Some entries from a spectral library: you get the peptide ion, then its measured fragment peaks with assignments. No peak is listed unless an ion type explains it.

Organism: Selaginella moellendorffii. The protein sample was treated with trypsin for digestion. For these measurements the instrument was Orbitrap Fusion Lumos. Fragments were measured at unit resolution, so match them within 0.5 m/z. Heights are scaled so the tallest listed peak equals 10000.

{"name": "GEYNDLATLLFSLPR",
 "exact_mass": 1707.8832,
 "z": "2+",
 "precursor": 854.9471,
 "mz": [472.46, 619.50, 692.36, 732.70, 845.70, 946.84, 1017.86, 1018.84, 1072.71, 1090.77, 1237.93, 1324.87, 1419.78, 1420.91],
 "i": [3939, 8112, 5772, 10000, 9714, 8871, 6911, 3894, 4046, 7274, 3835, 5698, 3650, 4685],
 "ion": ["y(4)", "y(5)", "b(6)", "y(6)", "y(7)", "y(8)", "y(9)", "y(9) isotope", "b(10)-H2O", "b(10)", "b(11)", "b(12)", "b(13)-H2O", "b(13)-NH3"]}
Match confidence: 99%

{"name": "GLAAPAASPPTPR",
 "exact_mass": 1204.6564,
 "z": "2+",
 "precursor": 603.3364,
 "mz": [242.24, 363.26, 373.45, 447.43, 567.46, 594.58, 621.50, 639.46, 654.27, 893.66, 894.66],
 "i": [833, 822, 817, 3391, 1954, 10000, 1029, 1356, 908, 5874, 2428],
 "ion": ["b(3)", "y(7)++", "y(3)", "y(9)++", "y(5)", "prec-H2O++", "b(8)-H2O", "b(8)", "y(6)", "y(9)", "y(9) isotope"]}
Match confidence: 99%